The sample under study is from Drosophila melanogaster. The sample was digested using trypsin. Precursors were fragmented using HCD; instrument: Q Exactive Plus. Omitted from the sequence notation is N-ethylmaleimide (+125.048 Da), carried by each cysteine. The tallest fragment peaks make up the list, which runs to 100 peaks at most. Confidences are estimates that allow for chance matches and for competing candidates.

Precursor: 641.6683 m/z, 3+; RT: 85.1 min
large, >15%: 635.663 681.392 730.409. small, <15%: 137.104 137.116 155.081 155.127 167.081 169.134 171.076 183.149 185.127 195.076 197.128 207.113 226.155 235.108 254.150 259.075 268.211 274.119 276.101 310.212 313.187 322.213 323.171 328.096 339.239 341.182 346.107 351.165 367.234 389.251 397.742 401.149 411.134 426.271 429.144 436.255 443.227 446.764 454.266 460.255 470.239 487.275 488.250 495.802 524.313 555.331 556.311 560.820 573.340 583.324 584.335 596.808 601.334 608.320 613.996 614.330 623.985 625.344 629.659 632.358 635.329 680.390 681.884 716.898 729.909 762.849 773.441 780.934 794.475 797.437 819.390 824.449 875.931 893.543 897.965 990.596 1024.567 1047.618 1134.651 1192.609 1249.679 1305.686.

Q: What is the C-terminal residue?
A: Lysine [K].

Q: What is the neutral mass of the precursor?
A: The neutral mass is 1921.983 Da, from (m/z − 1.00728) × 3.

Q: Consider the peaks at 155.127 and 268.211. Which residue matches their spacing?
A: With a residue mass of 113.084, leucine or isoleucine (L/I) matches the gap of 113.084.

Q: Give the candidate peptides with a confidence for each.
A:
1. QM(ox)STPIELDDR(+10)ETLIK(+8) - 99%

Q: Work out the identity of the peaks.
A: 137.12 y1-H2O, 155.13 y1, 259.08 b2-NH3, 268.21 y2, 276.10 b2, 346.11 b3-NH3, 389.25 y6(2+), 446.76 y7(2+), 560.82 y9(2+), 625.34 y10(2+), 635.66 parent-H2O(3+), 681.88 y11(2+), 730.41 y12(2+), 762.85 b13-H2O(2+), 780.93 y13(2+), 819.39 b14-H2O(2+), 824.45 y14(2+), 875.93 b15-H2O(2+), 897.97 y15(2+), 1249.68 y10